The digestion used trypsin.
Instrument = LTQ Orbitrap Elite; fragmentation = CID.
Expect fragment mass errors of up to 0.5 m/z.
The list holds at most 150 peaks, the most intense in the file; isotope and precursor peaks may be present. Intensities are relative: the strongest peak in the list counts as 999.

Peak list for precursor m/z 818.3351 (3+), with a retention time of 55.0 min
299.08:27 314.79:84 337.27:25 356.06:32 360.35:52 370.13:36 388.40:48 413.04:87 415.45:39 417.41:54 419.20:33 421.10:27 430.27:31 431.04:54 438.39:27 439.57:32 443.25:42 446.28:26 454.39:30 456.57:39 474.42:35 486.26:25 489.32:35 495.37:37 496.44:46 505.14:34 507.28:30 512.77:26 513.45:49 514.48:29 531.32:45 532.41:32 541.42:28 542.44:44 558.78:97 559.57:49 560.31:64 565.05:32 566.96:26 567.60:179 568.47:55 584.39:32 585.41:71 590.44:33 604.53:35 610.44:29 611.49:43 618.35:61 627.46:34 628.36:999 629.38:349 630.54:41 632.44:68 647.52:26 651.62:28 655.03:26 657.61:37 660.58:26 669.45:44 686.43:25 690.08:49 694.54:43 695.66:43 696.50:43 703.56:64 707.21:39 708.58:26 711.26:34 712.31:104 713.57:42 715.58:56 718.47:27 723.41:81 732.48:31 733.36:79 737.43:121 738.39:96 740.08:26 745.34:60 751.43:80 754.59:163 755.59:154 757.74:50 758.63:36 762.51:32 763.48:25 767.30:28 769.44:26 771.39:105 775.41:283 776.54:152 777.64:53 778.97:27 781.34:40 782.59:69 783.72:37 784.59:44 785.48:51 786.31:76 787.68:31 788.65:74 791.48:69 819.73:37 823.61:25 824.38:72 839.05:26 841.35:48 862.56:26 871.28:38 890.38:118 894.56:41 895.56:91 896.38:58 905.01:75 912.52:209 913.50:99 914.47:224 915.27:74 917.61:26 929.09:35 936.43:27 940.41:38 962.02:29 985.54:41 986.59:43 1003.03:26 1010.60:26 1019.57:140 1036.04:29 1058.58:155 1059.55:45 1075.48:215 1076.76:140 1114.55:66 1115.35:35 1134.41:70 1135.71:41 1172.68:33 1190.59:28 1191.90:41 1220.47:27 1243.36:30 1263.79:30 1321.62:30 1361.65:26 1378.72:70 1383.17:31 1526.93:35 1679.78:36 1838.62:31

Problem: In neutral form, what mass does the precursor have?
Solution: Mass (neutral) 2451.983 Da, computed as (m/z − 1.00728) × 3.

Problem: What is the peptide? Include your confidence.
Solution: QQQQAQEAYDEDEDM(ox)PGGGGQR (99%)

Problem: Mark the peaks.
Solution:
314.79	y7 2+
531.32	y6
558.78	y11-H2O 2+
567.60	y11 2+
584.39	b5
628.36	y7
629.38	y7 13C
712.31	b6
771.39	y14 2+
775.41	y8
776.54	y8 13C
824.38	b7-NH3
841.35	b7
890.38	y9
912.52	b8
1058.58	b9-NH3
1059.55	b9-NH3 13C
1075.48	b9
1134.41	y11
1190.59	b10